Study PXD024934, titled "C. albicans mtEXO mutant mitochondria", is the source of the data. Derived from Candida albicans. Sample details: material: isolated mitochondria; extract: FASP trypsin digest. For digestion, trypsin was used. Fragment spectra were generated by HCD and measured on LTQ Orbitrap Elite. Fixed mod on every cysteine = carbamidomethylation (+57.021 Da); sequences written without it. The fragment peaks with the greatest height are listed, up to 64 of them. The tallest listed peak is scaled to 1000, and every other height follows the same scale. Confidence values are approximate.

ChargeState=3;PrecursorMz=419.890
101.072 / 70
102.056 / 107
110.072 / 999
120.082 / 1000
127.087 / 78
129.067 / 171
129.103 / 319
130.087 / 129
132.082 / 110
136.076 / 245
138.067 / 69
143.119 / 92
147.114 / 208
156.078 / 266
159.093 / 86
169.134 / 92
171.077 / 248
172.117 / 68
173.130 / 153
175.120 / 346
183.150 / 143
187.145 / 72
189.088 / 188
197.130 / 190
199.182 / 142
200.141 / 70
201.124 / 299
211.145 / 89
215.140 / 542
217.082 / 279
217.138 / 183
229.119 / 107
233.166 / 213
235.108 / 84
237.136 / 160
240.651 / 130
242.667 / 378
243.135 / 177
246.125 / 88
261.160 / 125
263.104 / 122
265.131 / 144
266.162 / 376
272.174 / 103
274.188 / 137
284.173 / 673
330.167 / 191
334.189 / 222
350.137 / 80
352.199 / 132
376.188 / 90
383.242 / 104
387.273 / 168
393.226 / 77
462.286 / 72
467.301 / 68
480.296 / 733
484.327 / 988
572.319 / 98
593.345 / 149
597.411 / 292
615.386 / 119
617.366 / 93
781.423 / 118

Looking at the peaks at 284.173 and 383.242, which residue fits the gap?
Spacing 99.069 -> valine (V), residue mass 99.068.

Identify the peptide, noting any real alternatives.
TDLFDSVPVHK
Estimated confidence: 99%

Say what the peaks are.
{"y1": 147.11, "y2": 284.17, "y3": 383.24, "y4": 480.30, "y4 2+": 240.65, "y7": 781.42, "b2": 217.08, "b3": 330.17, "y1-H2O": 129.10, "y1-NH3": 130.09, "y2-H2O": 266.16, "y4-H2O": 462.29, "a2": 189.09, "internal PVH": 334.19, "internal FDS": 350.14, "internal DLF": 376.19, "immonium H": 110.07, "immonium F": 120.08}

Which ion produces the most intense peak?
The peak at m/z 120.082 is the ion immonium F, which here means the immonium ion of phenylalanine.